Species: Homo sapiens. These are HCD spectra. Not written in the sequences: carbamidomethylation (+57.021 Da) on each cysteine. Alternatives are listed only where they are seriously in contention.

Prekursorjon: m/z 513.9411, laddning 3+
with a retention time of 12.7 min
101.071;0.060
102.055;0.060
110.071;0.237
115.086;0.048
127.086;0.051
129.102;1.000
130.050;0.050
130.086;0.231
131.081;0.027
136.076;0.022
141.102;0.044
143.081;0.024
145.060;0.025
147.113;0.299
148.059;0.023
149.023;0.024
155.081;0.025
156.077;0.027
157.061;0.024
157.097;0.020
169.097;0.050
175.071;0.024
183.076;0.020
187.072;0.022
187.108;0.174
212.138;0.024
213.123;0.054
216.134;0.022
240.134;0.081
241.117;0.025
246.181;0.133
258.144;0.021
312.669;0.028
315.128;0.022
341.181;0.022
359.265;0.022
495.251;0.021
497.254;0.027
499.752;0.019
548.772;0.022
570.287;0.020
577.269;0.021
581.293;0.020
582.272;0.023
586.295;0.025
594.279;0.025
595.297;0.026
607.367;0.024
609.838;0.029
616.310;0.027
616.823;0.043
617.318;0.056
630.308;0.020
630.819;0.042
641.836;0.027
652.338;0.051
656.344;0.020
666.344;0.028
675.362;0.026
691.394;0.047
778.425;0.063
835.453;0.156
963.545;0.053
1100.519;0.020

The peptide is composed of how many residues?
It contains 15 residues.

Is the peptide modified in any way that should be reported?
Yes, as follows: oxidation on M5.

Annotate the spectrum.
147.113 -> y1+, 246.181 -> y2+, 359.265 -> y3+, 691.394 -> y7+, 778.425 -> y8+, 835.453 -> y9+, 963.545 -> y10+, 641.836 -> y13++, 258.144 -> b2+, 577.269 -> b5+, 129.102 -> y1-H2O+, 130.086 -> y1-NH3+, 609.838 -> y13-CH4SO++, 240.134 -> b2-H2O+, 241.117 -> b2-NH3+, 582.272 -> b12-H2O++, 102.055 -> immonium E

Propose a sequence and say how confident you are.
KEATM[Oxidation]KGSSSASIVK, probability 99%

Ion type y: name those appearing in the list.
y1, y2, y3, y7, y8, y9, y10 and y13.

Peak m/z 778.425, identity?
m/z 778.425: y8+, the last 8 residues (SSSASIVK), charge 1+.

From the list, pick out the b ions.
b2 and b5.